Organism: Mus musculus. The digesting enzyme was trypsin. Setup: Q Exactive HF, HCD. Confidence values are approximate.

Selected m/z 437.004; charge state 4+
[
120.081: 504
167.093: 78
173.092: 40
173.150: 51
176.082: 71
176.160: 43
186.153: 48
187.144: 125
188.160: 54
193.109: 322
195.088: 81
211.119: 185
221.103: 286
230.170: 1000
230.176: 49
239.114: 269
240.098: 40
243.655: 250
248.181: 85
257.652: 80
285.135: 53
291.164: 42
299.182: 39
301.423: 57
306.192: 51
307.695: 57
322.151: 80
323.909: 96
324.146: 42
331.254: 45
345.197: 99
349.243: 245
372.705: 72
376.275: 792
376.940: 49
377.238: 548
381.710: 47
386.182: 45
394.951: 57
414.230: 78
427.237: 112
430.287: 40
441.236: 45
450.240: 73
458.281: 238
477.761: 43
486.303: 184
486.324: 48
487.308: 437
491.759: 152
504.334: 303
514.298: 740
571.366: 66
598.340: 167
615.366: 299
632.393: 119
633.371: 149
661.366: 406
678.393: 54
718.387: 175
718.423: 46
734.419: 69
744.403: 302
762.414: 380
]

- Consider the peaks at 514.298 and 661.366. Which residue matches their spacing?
  For a gap of 147.068, the match is phenylalanine (F), with residue mass 147.068.

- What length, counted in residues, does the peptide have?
  The peptide has 10 residues.

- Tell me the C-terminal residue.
  Residue: lysine (K).

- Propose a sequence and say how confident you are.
  1) [+229.1629]-FHFTHTIQQK[+229.1629]: very strong

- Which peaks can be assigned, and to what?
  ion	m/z
Imm-F	120.081
TH-28 internal	211.119
TH-18 internal	221.103
cleaved tag	230.170
TH internal	239.114
b2(2+)	257.652
HF internal	285.135
a1	349.243
b4-18(2+)	372.705
y1	376.275
b1	377.238
b4(2+)	381.710
HFT internal	386.182
b5-18(2+)	441.236
b5(2+)	450.240
a2	486.303
y2-18	486.324
y2-17	487.308
b6-18(2+)	491.759
y2	504.334
b2	514.298
y3-17	615.366
y3	632.393
a3	633.371
b3	661.366
a4	734.419
b4-18	744.403
b4	762.414

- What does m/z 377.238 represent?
  The peak at m/z 377.238 is the ion b1, which here means the first residue (F), charge 1+.

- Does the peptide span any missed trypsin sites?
  None present.